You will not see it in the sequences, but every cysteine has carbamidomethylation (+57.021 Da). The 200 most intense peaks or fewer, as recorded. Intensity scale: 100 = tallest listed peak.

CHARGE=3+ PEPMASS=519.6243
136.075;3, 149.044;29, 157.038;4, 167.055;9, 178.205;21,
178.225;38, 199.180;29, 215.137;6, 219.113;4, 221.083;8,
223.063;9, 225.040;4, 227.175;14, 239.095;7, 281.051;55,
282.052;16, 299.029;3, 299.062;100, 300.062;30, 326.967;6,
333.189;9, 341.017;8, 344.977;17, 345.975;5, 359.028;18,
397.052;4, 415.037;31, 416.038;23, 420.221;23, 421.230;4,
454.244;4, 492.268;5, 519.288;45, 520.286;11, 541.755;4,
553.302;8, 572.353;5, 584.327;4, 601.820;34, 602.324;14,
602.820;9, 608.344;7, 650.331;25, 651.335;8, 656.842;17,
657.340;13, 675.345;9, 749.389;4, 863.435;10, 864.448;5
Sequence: LLQPK(+114.04)NVMVSTGR
Estimated probability: 99%
Alternatives: nothing close
Mass error: +0.4 ppm
Residues the ladder does not order: M8-V9, T11-R13
Annotation: {"199.180": "a2", "227.175": "b2", "333.189": "y3", "420.221": "y4", "454.244": "internal PK(+114.04)N", "553.302": "y9^2", "601.820": "y10^2", "602.324": "y10^2 isotope", "650.331": "y6", "651.335": "y6 isotope", "656.842": "y11-18^2", "657.340": "y11-18^2 isotope", "749.389": "y7", "863.435": "y8"}

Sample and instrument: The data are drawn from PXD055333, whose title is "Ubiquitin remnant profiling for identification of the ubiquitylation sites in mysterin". In terms of species, the sample is from Homo sapiens. Conditions of this sample: strain: HEK293T; material: cells; genotype: mysterin ATPase mutant (K2426A/K2775A) overexpression; extract: K-ε-GG ubiquitin remnant peptide enrichment. Peptides were produced with trypsin as the protease. Instrument used: Orbitrap Fusion Lumos. Fragmentation used: HCD.